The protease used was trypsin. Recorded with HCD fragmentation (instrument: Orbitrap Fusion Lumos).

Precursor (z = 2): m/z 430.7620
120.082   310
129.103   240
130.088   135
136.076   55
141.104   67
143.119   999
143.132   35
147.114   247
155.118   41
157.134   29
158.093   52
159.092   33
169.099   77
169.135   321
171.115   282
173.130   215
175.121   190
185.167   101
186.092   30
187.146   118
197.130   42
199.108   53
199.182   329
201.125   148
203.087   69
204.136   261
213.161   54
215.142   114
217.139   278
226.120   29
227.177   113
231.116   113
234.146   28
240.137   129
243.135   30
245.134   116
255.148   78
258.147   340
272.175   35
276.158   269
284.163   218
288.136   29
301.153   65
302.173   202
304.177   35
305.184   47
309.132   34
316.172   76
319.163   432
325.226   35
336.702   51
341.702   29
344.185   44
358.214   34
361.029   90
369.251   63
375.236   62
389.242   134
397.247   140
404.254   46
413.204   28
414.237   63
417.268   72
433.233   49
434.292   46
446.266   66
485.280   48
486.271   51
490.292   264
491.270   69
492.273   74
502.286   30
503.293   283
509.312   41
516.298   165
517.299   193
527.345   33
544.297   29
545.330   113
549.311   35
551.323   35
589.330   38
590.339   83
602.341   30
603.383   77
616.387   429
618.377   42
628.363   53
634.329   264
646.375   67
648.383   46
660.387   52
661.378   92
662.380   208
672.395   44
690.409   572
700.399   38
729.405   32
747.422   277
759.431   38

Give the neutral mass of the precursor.
859.509 Da, i.e. (m/z − 1.00728) × 2.

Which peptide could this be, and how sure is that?
GLSLTIEK
Certainty: 99%

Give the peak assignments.
- 129.103: y1-H2O
- 130.088: y1-NH3
- 143.119: a2
- 147.114: y1
- 171.115: b2
- 240.137: b3-H2O
- 258.147: b3
- 276.158: y2
- 284.163: SLT-H2O internal
- 302.173: SLT internal
- 336.702: y6-H2O++
- 344.185: TIE internal
- 389.242: y3
- 490.292: y4
- 672.395: y6-H2O
- 690.409: y6

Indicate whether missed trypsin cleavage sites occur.
No site was missed.